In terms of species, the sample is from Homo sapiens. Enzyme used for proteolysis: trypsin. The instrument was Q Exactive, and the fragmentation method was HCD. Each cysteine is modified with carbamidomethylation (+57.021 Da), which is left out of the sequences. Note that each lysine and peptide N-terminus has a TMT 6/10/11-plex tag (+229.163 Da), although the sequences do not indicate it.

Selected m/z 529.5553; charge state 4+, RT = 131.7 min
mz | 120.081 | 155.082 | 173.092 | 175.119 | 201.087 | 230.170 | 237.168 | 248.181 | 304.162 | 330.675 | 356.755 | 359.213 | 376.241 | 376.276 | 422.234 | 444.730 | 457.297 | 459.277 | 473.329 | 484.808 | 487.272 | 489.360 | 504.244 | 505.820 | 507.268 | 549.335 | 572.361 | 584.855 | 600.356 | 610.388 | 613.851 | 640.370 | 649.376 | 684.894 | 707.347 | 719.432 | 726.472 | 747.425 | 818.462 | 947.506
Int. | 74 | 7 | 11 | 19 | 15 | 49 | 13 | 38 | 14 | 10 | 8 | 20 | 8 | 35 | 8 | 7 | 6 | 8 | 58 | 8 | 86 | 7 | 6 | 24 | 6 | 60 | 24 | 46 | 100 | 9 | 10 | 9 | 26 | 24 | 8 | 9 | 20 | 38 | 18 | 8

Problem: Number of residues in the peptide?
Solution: Peptide length = 16 residues.

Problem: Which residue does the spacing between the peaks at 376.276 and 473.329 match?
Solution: With a residue mass of 97.053, proline (P) matches the gap of 97.053.

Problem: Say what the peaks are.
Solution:
376.276	y1+
473.329	y2+
237.168	y2++
726.472	y5+
505.820	y8++
549.335	y9++
584.855	y10++
649.376	y11++
684.894	y12++
359.213	b1+
487.272	b2+
600.356	b3+
747.425	b4+
818.462	b5+
947.506	b6+
640.370	y11-H2O++
459.277	a2+
572.361	a3+
719.432	a4+
155.082	PG internal
173.092	AE-CO internal
201.087	AE internal
120.081	imm. F
230.170	cleaved tag

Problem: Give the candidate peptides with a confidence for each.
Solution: {"EQLFAEASGARPGVPK": "firm, 99%"}

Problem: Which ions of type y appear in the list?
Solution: y1, y2, y5, y8, y9, y10, y11 and y12.

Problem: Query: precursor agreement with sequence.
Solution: The m/z calculates to 529.5545, so the error is +1.5 ppm.

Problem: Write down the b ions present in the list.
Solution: b1, b2, b3, b4, b5 and b6.